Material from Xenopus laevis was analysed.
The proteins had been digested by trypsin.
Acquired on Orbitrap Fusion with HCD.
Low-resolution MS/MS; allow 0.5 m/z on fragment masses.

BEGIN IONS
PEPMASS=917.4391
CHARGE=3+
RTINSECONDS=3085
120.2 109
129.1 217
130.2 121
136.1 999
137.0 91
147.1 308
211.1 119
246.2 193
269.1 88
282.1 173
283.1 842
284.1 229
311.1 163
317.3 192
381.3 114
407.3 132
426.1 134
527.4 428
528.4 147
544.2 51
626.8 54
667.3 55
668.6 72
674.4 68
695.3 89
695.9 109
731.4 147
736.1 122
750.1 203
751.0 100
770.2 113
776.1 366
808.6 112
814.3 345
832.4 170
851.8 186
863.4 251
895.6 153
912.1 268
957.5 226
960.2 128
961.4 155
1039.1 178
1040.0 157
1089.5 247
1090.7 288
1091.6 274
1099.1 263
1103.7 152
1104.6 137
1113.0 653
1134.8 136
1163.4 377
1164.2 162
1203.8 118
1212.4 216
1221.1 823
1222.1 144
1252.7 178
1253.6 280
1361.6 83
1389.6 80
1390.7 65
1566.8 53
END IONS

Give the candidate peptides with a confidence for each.
#1 YFDGSGGNNHALQHYQETGFPLAVK (secure, 99%)

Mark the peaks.
  120.2 Imm-F
  129.1 y1-H2O
  136.1 Imm-Y
  147.1 y1
  246.2 y2
  283.1 a2
  311.1 b2
  317.3 y3
  426.1 b3
  527.4 y5
  528.4 y5 isotope
  544.2 y14 3+
  626.8 y11 2+
  674.4 y6
  695.3 y12 2+
  731.4 y7
  750.1 b14 2+
  776.1 y22 3+
  814.3 y23 3+
  832.4 y8
  851.8 y15 2+
  895.6 b16 2+
  960.2 b17 2+
  961.4 y9
  1039.1 b19 2+
  1089.5 y10
  1103.7 b20-H2O 2+
  1113.0 b20 2+
  1134.8 y21 2+
  1163.4 y22 2+
  1221.1 y23 2+
  1252.7 y11
  1361.6 b13
  1389.6 y12
  1390.7 y12 isotope